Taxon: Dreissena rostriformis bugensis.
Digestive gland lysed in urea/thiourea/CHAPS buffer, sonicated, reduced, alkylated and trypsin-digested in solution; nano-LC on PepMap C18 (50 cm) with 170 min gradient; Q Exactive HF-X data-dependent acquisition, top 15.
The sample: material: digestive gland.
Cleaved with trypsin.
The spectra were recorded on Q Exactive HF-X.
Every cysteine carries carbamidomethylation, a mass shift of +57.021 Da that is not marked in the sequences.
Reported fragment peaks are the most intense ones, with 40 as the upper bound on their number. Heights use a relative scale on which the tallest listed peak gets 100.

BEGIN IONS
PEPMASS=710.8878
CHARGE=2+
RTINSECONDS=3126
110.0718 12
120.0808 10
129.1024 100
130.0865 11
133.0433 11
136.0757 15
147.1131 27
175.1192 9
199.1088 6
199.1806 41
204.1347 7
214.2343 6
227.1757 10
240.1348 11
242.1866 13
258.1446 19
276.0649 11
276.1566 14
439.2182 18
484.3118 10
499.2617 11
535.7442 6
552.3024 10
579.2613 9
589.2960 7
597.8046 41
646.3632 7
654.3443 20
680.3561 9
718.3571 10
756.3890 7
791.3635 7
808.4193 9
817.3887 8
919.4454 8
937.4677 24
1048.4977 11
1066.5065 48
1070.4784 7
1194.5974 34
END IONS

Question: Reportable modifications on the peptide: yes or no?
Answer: Negative.

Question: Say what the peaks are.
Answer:
mz,ion
129.1024,y1-H2O
130.0865,y1-NH3
136.0757,imm(Y)
147.1131,y1
199.1806,a2
227.1757,b2
242.1866,int(LK)
258.1446,y2-H2O
276.1566,y2
439.2182,y3
484.3118,b4
552.3024,y4
589.2960,y9-NH3 2+
597.8046,y9 2+
654.3443,y10 2+
680.3561,y5
808.4193,y6
919.4454,y7-H2O
937.4677,y7
1048.4977,y8-H2O
1066.5065,y8
1194.5974,y9

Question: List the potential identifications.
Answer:
1. ILKEEQQLYEK - 99%

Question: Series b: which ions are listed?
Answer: b2 and b4.

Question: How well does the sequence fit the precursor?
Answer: Since the calculated m/z is 710.8877, the error works out to +0.1 ppm.

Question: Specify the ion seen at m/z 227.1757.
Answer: Identity of m/z 227.1757: b2 - the first 2 residues (IL), charge 1+.